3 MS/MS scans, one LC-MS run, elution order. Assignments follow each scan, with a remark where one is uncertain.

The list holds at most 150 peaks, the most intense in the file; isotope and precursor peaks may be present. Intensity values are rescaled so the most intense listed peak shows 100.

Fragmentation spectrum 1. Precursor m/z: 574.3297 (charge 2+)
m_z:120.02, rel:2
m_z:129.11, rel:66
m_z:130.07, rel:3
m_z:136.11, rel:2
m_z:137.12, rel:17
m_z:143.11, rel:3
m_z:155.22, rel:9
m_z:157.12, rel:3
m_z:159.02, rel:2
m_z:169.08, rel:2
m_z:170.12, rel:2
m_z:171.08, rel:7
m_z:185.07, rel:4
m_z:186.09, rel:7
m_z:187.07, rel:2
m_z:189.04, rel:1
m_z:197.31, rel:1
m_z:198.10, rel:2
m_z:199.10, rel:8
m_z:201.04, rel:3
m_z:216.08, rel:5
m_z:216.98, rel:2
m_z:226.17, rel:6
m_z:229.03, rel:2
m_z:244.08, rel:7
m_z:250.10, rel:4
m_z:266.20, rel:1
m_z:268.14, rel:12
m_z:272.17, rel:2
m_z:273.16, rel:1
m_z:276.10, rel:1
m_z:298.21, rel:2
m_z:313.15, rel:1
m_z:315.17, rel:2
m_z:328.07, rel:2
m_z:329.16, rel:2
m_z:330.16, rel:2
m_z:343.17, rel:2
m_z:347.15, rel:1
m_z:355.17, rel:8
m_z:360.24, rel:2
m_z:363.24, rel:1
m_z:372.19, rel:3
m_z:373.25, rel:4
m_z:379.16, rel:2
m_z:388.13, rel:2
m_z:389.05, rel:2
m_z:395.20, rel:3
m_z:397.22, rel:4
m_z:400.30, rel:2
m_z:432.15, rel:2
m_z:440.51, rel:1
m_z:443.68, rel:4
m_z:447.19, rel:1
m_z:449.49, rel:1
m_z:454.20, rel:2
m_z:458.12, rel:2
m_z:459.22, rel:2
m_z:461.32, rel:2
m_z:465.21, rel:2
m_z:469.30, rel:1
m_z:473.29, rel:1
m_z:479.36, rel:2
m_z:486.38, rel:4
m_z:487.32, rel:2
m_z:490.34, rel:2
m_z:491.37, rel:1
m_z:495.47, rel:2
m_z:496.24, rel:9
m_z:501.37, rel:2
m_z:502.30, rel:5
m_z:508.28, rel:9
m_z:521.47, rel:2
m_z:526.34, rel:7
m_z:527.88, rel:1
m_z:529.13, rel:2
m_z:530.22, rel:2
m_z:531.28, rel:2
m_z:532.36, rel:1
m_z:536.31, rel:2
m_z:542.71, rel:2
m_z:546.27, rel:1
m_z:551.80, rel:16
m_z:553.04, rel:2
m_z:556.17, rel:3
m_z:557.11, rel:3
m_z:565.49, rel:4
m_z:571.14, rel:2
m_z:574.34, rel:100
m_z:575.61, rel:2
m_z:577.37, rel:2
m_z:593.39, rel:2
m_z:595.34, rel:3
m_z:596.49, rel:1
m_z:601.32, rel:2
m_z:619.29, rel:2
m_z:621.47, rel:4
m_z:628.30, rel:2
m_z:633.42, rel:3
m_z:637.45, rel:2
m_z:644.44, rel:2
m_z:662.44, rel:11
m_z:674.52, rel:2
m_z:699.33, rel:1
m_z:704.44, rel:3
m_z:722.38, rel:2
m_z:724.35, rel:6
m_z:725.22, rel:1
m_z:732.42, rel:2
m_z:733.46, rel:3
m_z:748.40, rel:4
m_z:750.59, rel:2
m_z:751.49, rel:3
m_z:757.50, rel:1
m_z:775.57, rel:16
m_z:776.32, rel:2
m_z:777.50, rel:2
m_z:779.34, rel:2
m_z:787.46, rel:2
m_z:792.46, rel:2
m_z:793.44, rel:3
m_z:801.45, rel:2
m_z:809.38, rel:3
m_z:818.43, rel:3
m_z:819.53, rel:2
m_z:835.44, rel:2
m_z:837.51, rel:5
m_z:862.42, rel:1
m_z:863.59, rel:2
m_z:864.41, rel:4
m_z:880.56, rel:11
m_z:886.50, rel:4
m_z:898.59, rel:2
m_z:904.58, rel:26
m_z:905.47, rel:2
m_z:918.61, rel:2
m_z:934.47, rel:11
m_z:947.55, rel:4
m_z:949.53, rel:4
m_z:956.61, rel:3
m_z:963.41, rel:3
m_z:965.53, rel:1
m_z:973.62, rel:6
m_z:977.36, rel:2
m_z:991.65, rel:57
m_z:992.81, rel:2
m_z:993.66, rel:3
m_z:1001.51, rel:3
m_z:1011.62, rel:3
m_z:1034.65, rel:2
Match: RSRHGPGRPK, 95%
Precursor error: -3.0 ppm; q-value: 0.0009
Fragment matches:
mz,ion
904.58,y8
991.65,y9
496.24,y9^2+
1001.51,b9
577.37,b5-NH3
129.11,a1
216.08,a2
905.47,y8 isotope
992.81,y9 isotope

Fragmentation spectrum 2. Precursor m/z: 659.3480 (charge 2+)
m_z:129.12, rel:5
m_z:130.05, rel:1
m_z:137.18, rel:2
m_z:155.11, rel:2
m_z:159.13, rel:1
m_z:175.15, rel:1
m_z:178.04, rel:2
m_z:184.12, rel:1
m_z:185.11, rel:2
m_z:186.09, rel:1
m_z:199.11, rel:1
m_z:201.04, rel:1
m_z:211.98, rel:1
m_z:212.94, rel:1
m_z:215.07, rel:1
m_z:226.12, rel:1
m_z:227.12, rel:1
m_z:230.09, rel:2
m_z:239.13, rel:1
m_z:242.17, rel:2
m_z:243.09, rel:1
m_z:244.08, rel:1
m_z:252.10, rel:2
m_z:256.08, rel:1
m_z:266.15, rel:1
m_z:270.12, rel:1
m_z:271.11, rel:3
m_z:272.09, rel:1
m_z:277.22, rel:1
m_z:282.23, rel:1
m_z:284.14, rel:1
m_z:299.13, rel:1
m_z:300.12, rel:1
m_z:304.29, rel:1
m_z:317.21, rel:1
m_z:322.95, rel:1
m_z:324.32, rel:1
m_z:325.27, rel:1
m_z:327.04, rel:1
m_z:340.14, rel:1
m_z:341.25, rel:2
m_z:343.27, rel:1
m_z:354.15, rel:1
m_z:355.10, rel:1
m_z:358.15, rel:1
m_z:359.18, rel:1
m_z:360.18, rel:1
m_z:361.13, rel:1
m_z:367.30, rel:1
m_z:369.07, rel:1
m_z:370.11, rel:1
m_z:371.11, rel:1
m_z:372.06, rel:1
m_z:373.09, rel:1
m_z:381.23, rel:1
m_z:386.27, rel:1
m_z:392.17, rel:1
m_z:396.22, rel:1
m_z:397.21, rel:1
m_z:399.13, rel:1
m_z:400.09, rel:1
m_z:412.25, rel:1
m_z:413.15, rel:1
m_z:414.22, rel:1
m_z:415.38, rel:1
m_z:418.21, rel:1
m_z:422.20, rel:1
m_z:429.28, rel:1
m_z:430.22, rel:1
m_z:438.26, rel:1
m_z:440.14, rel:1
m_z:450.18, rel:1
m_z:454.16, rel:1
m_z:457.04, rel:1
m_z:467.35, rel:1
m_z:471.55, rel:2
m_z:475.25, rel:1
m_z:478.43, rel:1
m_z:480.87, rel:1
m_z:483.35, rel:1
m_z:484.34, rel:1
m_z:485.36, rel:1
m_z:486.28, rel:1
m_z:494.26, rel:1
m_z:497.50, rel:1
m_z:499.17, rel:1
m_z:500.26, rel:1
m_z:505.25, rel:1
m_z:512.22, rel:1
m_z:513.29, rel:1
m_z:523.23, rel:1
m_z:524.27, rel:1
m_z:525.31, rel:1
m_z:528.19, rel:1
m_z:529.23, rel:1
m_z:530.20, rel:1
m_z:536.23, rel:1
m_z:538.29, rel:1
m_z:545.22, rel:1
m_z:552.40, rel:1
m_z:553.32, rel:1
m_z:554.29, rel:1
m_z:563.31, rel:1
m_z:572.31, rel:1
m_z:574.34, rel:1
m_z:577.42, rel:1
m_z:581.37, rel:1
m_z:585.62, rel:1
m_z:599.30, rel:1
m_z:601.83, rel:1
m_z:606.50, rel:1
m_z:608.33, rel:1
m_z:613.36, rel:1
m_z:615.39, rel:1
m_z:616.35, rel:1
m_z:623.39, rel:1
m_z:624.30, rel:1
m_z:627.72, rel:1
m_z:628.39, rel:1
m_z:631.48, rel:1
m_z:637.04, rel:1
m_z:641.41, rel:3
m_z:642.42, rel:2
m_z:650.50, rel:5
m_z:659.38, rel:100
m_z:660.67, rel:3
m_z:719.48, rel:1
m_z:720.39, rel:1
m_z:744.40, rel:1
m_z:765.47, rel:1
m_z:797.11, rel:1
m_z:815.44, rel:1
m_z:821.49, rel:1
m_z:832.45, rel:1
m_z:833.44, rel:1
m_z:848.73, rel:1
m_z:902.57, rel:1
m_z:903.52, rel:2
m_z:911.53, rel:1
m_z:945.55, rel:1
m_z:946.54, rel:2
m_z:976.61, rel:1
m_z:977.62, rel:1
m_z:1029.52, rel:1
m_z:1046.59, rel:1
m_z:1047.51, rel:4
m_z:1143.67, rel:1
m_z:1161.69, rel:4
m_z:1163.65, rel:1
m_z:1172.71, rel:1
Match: KITPGNYGNTPR, 60%
Fragment matches:
mz,ion
175.15,y1
373.09,y3
821.49,y7
242.17,b2
343.27,b3
440.14,b4
497.50,b5
945.55,b9
1046.59,b10
1143.67,b11
422.20,b4-H2O
1029.52,b10-NH3
412.25,a4
650.50,prec-H2O^2+

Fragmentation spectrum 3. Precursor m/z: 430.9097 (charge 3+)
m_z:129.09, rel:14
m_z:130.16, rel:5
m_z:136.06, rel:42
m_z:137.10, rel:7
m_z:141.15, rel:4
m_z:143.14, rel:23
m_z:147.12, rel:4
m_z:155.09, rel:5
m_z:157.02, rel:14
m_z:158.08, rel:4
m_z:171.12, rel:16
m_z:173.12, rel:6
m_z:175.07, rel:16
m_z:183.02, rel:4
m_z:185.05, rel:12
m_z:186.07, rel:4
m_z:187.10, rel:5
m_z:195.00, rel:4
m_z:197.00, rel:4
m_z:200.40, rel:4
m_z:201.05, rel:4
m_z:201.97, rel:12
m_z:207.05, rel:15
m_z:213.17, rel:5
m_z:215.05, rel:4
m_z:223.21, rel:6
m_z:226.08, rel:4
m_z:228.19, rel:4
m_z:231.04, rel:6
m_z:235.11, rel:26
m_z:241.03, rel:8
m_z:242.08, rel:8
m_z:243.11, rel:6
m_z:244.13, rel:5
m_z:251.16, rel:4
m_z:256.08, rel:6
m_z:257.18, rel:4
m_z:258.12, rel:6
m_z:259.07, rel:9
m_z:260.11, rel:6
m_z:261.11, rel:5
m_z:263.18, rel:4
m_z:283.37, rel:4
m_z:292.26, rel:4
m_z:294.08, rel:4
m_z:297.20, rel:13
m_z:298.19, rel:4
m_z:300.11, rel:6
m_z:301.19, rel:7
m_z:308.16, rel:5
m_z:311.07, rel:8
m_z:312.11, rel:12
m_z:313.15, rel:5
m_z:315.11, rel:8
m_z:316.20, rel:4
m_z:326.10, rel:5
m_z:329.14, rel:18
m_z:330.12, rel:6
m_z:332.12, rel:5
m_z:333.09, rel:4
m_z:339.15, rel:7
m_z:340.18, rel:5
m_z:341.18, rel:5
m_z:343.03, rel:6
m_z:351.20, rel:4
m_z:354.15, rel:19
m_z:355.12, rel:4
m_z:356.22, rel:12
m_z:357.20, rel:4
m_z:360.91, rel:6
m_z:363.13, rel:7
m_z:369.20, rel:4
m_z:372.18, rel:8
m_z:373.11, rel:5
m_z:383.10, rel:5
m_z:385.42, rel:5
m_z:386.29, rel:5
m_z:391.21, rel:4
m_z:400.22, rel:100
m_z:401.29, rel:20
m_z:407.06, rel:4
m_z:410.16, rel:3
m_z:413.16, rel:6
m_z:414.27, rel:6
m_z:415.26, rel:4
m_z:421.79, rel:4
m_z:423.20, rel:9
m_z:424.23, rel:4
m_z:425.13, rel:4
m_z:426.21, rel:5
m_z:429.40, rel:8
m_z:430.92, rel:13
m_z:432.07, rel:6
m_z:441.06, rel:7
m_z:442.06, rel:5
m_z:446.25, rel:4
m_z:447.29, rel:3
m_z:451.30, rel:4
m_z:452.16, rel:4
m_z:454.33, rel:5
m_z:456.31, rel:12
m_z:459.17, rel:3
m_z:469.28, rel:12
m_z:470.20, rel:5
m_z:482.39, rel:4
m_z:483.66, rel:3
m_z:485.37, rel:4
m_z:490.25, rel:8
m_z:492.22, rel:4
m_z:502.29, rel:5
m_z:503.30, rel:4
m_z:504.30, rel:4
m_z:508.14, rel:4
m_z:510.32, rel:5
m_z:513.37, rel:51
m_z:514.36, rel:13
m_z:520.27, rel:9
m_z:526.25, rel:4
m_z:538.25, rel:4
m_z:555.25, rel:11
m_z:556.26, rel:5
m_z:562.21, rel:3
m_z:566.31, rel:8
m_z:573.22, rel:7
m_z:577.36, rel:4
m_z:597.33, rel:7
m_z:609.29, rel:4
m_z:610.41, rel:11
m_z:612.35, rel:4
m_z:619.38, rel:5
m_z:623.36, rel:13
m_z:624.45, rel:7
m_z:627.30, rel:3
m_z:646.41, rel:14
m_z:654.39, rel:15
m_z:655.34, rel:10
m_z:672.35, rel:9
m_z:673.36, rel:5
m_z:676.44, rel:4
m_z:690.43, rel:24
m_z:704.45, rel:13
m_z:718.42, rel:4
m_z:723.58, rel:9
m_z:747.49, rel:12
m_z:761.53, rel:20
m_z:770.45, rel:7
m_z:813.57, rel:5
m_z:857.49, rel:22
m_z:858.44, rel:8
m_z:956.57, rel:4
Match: ALQRWGGPLHR, 90%
Precursor error: -2.5 ppm; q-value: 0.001
Fragment matches:
mz,ion
175.07,y1
312.11,y2
610.41,y10^2+
185.05,b2
469.28,b4
235.11,b4^2+
470.20,b4 isotope

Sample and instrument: The sample analysed here came from Homo sapiens. Sample conditions: strain: HEK293 Flp-In T-REx; material: whole cell lysate; medium: SILAC DMEM high glucose with 10% dialyzed FBS; time: 72 h after siRNA transfection; silac mix: TRABD siRNA versus non-targeting siRNA. The peptides result from digestion with trypsin. Instrument: Orbitrap Ascend, HCD. Expect fragment mass errors of up to 0.5 m/z.